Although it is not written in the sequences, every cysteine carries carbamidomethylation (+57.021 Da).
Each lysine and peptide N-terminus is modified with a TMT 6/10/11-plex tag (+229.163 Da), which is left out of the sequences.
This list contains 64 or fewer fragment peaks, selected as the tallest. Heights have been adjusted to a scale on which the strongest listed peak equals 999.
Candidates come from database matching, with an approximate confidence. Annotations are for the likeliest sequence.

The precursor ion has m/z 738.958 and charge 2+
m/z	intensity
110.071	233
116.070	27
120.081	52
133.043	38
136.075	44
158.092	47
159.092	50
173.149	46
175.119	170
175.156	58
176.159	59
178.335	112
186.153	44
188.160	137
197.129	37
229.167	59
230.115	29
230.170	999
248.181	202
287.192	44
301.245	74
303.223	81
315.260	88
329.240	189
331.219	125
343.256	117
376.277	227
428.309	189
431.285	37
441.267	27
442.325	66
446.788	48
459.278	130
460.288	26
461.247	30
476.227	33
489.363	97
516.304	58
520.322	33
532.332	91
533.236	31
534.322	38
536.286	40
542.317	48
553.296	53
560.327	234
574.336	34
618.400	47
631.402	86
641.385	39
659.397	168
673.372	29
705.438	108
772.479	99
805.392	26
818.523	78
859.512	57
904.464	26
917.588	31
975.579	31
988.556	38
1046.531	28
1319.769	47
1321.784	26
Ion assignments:
mz,ion
376.277,y1
489.363,y2
618.400,y3
705.438,y4
818.523,y5
917.588,y6
331.219,b1
459.278,b2
560.327,b3
659.397,b4
772.479,b5
859.512,b6
988.556,b7
441.267,b2-H2O
542.317,b3-H2O
641.385,b4-H2O
303.223,a1
431.285,a2
532.332,a3
631.402,a4
230.170,cleaved tag
Match: TQTVLSELK (0.99)
Elemental formula: C60[13C]8H119N13[15N]2O20; Intensity explained: 50%; Cleavages seen: 8 of 8; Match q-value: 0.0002; Source protein: Sarcolemmal membrane-associated protein (SLMAP, Q14BN4); Position in protein: 757-765; Protein's organism: Homo sapiens; Order not fixed by the main ion series: none

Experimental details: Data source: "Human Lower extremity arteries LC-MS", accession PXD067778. The specimen is from Homo sapiens. Sample details: material: lower extremity artery. Cleavage enzyme: trypsin. Setup: TripleTOF 5600, HCD.